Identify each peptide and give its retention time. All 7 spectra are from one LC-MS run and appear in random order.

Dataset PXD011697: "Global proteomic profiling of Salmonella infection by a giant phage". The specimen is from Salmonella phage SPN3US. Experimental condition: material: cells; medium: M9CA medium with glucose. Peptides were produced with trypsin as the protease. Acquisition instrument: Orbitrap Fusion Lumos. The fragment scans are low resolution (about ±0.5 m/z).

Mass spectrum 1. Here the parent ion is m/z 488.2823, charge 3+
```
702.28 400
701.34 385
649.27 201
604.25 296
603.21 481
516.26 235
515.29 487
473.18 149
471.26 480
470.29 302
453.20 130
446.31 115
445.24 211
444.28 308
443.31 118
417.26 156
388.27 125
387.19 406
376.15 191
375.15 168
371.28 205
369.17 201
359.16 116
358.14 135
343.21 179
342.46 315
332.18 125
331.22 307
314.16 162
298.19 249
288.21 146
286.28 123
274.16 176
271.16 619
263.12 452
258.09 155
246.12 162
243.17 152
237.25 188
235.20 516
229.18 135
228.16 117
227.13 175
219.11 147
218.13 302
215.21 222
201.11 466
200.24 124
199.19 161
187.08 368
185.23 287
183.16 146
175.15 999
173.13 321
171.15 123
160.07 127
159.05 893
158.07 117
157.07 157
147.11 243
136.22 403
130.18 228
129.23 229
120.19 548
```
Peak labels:
  147.11 y1 +K
  218.13 y2 +A
  331.22 y3 +L
  444.28 y4 +L
  515.29 y5 +A
  701.34 y6 +W
  263.12 b2 +YV
  376.15 b3 +L
  649.27 b6 +SAD
  314.16 y3-17
  358.14 b3-18
  235.20 a2
  159.05 immonium W
Sequences that fit: {"YVLSADIWALLAK": "99%"}
Eluted at 111.0 min

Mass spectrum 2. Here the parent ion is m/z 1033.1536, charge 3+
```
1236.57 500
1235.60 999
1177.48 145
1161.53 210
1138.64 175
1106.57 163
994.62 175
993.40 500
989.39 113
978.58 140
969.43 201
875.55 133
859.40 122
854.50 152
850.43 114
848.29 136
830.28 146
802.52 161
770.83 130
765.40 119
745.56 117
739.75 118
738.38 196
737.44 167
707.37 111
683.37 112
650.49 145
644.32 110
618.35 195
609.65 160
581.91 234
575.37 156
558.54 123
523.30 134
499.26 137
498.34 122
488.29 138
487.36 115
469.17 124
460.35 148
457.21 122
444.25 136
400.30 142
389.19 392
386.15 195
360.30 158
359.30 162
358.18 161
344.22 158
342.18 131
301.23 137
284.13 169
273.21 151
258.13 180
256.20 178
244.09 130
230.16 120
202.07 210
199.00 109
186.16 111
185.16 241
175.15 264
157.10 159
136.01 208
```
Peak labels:
  175.15 y1 +R
  359.30 y3 +LA
  487.36 y4 +Q
  650.49 y5 +Y
  737.44 y6 +S
  850.43 y7 +L
  978.58 y8 +Q
  1138.64 y9 +C[+57.0215]
  1235.60 y10 +P
  618.35 y10^2+
  202.07 b2 +NS
  683.37 b7
  830.28 b8 +F
  993.40 b9 +Y
  1106.57 b10 +I
  1177.48 b11 +A
  875.55 b17^2+
  157.10 y1-18
  342.18 b7^2+ or y3-17
  136.01 immonium Y
  1236.57 y10 13C
Sequences that fit: {"NSGAHDTFYIASNAGNELPC[+57.0215]QLSYQLAR": "99%"}
Eluted at 86.2 min

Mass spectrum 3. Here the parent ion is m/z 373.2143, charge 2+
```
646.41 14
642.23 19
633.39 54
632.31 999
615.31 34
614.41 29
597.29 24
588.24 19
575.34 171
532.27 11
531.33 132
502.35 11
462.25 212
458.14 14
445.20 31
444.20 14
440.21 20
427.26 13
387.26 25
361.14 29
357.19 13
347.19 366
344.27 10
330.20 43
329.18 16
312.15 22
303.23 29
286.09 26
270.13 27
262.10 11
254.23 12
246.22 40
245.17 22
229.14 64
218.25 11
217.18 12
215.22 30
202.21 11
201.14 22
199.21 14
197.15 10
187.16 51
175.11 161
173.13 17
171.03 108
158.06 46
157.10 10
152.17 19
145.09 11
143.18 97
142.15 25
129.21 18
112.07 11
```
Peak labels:
  175.11 y1 +R
  246.22 y2 +A
  347.19 y3 +T
  462.25 y4 +D
  575.34 y5 +L
  632.31 y6 +G
  171.03 b2 +IG
  158.06 y1-17
  229.14 y2-17
  330.20 y3-17
  445.20 y4-17
  614.41 y6-18
  615.31 y6-17
  143.18 a2
  633.39 y6 13C
Sequences that fit: {"IGLDTAR": "99%"}
Eluted at 38.6 min

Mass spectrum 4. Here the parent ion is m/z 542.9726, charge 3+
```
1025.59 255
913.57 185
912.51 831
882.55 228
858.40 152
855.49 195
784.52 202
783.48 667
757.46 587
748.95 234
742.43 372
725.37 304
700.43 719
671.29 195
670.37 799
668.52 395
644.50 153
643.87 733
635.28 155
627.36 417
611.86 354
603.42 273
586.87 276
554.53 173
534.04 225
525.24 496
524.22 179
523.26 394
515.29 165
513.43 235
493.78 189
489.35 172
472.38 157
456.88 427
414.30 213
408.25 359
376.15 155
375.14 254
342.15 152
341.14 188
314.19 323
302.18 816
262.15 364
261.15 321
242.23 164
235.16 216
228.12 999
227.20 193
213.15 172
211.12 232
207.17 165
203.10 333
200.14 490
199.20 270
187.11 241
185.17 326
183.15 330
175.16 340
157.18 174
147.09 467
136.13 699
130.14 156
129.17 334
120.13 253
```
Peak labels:
  147.09 y1 +K
  414.30 y4 +PAV
  627.36 y6 +GR
  314.19 y6^2+
  742.43 y7 +D
  855.49 y8 +L
  912.51 y9 +G
  456.88 y9^2+
  1025.59 y10 +I
  513.43 y10^2+
  586.87 y11^2+ +M[+15.9949]
  643.87 y12^2+ +N
  700.43 y13^2+ +L
  757.46 y14^2+ +N
  341.14 b3 +INL
  129.17 y1-18
  211.12 b2-17
  200.14 a2
  228.12 b2 or y2-18
  913.57 y9 13C
Sequences that fit: {"INLNM[+15.9949]IGLDGRPAVK": "99%"}
Eluted at 68.8 min

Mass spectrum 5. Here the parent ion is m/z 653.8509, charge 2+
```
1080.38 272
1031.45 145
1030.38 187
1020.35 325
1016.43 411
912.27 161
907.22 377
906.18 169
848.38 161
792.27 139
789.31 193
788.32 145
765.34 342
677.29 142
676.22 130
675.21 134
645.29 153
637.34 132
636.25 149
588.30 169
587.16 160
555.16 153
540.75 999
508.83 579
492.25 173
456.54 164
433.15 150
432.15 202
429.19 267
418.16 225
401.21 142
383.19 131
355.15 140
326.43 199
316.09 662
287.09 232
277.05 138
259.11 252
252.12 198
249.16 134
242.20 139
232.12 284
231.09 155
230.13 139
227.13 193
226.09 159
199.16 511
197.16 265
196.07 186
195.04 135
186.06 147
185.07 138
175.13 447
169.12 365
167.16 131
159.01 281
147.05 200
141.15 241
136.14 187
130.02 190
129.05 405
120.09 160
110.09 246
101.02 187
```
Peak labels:
  175.13 y1 +R
  232.12 y2 +G
  418.16 y4 +GE
  555.16 y5 +H
  765.34 y7 +LP
  383.19 y7^2+
  912.27 y8 +M[+15.9949]
  492.25 y9^2+ +A
  1080.38 y10 +P
  540.75 y10^2+
  227.13 b2 +LL
  199.16 a2
  110.09 immonium H
Sequences that fit: {"LLPAM[+15.9949]LPHGEGR": "99%"}
Eluted at 40.9 min

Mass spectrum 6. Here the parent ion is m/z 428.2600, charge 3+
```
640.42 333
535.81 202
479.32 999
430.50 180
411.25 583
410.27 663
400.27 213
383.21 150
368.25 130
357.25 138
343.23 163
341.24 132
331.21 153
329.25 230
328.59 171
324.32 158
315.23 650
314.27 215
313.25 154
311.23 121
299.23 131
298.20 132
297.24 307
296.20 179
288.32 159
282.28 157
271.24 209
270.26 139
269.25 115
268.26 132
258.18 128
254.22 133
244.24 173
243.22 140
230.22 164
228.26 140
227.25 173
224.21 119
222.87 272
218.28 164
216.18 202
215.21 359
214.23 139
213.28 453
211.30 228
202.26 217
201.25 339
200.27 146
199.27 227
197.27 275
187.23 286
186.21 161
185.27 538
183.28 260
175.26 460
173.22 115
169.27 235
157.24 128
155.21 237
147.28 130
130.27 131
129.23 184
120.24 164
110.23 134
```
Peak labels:
  175.26 y1 +R
  331.21 y2 +R
  479.32 y8^2+
  535.81 y9^2+ +L
  213.28 b2 +VL
  185.27 a2
  120.24 immonium F
Sequences that fit: {"VLLPGFPDIRR": "99%"}
Eluted at 64.9 min

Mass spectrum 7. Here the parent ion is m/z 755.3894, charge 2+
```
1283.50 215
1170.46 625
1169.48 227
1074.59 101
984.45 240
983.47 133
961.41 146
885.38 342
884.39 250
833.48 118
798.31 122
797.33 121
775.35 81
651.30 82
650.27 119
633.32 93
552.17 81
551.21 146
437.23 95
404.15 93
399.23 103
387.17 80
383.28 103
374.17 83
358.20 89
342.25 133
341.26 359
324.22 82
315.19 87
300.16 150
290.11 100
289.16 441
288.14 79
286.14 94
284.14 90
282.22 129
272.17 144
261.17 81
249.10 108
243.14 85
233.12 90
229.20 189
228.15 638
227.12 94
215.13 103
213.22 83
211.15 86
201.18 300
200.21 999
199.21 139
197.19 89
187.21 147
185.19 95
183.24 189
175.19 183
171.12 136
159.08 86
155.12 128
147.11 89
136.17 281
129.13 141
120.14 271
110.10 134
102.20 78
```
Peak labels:
  175.19 y1 +R
  289.16 y2 +N
  404.15 y3 +D
  551.21 y4 +F
  650.27 y5 +V
  797.33 y6 +F
  399.23 y6^2+
  884.39 y7 +S
  983.47 y8 +V
  1169.48 y10 +GE
  228.15 b2 +NL
  341.26 b3 +I
  272.17 y2-17
  387.17 y3-17
  633.32 y5-17
  211.15 b2-17
  324.22 b3-17
  200.21 a2
  120.14 immonium F
Sequences that fit: {"NLIGEVSFVFDNR": "99%"}
Eluted at 101.3 min